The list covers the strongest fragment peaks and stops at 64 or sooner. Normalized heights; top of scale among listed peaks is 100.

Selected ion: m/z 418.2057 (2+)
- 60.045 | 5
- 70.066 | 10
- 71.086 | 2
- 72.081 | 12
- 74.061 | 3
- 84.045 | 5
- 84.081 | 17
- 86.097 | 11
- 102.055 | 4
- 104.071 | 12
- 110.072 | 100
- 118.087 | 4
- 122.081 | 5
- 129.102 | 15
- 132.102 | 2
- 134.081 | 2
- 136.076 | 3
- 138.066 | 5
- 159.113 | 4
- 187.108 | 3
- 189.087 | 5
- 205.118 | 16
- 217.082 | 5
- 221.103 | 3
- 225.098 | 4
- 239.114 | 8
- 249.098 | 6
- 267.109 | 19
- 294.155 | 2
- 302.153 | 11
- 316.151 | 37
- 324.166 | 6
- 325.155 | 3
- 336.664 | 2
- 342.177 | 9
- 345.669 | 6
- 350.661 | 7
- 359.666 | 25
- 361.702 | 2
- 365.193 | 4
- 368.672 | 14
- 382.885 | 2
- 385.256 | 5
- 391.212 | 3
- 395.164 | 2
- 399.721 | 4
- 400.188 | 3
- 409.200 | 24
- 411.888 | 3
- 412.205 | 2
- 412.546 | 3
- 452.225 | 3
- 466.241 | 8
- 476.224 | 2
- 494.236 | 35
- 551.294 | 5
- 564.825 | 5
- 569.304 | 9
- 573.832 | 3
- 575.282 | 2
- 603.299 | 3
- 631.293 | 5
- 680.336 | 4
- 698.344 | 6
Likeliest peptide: HEAGVHSV
Conf.: very strong
Monoisotopic mass: 834.3984 Da; Error: -1.9 ppm; Matched intensity: 68%; Bonds covered: 6 of 7; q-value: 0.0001; Protein's organism: Homo sapiens
Matched peaks:
m/z 60.05: imm. S
m/z 72.08: imm. V
m/z 84.05: imm. E-H2O
m/z 102.06: imm. E
m/z 110.07: imm. H
m/z 118.09: y1
m/z 187.11: y2-H2O
m/z 205.12: y2
m/z 225.10: int. HS
m/z 239.11: a2
m/z 249.10: b2-H2O
m/z 267.11: b2
m/z 294.16: int. GVH
m/z 316.15: b6^2+
m/z 324.17: y3-H2O
m/z 342.18: y3
m/z 350.66: b7-H2O^2+
m/z 359.67: b7^2+
m/z 365.19: int. AGVH
m/z 395.16: b4
m/z 409.20: p-H2O^2+
m/z 466.24: a5
m/z 476.22: b5-H2O
m/z 494.24: b5
m/z 551.29: y6-H2O
m/z 569.30: y6
m/z 603.30: a6
m/z 631.29: b6
m/z 680.34: y7-H2O
m/z 698.34: y7

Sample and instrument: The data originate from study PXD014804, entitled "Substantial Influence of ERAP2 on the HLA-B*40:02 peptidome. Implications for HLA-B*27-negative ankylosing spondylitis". Sample origin: Homo sapiens. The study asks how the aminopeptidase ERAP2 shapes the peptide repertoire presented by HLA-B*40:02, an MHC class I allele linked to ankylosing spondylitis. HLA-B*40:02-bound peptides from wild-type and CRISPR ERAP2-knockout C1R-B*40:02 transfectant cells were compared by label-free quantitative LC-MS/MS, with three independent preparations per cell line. Sample conditions: strain: HMy2.C1R transfected with HLA-B*40:02; material: B lymphoblastoid cells; extract: HLA class I-bound peptides (W6/32 immunoaffinity, acid elution). The spectra come from peptides that were not subjected to protease digestion. Measured on Q Exactive (HCD).